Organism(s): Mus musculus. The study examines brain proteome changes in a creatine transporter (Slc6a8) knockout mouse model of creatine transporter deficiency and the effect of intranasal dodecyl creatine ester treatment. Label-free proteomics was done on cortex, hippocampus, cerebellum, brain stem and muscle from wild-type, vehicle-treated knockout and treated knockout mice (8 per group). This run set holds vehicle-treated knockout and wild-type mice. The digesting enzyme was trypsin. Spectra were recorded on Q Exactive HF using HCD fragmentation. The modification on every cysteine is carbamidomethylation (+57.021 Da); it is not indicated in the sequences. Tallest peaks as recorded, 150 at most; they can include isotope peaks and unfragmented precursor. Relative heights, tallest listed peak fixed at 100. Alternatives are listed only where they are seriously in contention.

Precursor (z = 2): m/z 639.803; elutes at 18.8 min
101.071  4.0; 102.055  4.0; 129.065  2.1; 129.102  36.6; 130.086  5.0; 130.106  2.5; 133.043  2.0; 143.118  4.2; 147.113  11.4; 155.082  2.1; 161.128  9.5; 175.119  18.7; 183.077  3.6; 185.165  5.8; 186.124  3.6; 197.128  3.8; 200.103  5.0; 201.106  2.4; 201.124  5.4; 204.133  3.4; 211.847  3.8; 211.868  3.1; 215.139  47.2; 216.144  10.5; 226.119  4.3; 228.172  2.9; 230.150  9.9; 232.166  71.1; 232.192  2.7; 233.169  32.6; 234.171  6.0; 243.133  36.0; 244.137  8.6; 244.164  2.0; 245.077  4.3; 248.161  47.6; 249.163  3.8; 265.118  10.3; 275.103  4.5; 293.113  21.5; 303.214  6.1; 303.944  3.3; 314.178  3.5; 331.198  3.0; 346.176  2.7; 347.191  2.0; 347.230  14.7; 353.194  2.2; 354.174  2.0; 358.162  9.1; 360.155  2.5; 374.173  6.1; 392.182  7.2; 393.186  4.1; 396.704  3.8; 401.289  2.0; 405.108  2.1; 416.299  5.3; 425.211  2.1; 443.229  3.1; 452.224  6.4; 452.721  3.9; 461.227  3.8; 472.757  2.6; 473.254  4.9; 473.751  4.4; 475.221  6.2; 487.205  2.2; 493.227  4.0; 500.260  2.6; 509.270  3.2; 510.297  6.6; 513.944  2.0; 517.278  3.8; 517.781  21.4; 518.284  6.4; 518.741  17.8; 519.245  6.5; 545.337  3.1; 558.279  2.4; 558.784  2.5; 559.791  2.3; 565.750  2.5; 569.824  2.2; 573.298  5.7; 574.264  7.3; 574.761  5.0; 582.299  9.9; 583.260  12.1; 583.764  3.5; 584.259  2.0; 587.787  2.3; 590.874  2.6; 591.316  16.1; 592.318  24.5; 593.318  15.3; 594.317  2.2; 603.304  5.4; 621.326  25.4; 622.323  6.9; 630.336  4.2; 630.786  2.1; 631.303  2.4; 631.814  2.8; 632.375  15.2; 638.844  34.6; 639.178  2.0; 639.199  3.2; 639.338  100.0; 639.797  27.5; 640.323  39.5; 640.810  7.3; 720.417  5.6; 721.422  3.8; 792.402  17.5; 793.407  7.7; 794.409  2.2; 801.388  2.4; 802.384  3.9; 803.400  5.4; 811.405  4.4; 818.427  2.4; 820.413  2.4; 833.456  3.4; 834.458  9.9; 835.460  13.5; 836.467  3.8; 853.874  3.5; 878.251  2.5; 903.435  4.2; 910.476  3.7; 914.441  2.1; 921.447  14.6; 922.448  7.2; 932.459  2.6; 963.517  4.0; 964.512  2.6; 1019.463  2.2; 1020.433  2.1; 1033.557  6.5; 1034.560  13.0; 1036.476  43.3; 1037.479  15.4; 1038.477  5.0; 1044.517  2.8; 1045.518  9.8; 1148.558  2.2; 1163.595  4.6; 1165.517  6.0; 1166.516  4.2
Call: LEDECSELKR
Match probability: 99%
Matched intensity: 28%
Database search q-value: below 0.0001
From protein: Myosin-7 (Myh7, Q91Z83)
Location: 943-952
Precursor neutral mass: 1277.591 Da
Peak labels: immonium E = 102.06; immonium C(cam) = 133.04; y1 = 175.12; a2 = 215.14; a2 iso1 = 216.14; b2 = 243.13; b2 iso1 = 244.14; y2 = 303.21; b3 = 358.16; y6(2+) = 396.70; DEC internal = 405.11; y3 = 416.30; y7-18(2+) = 452.22; y7(2+) = 461.23; b4 = 487.21; y8(2+) = 518.74; y8(2+) iso1 = 519.25; y4 = 545.34; y9-18(2+) = 574.26; y9-18(2+) iso1 = 574.76; y9(2+) = 583.26; y9(2+) iso1 = 583.76; y5 = 632.38; y6 = 792.40; y6 iso1 = 793.41; y6 iso2 = 794.41; y7-18 = 903.44; y7 = 921.45; y7 iso1 = 922.45; y8 = 1036.48; y8 iso1 = 1037.48; y8 iso2 = 1038.48; y9 = 1165.52; y9 iso1 = 1166.52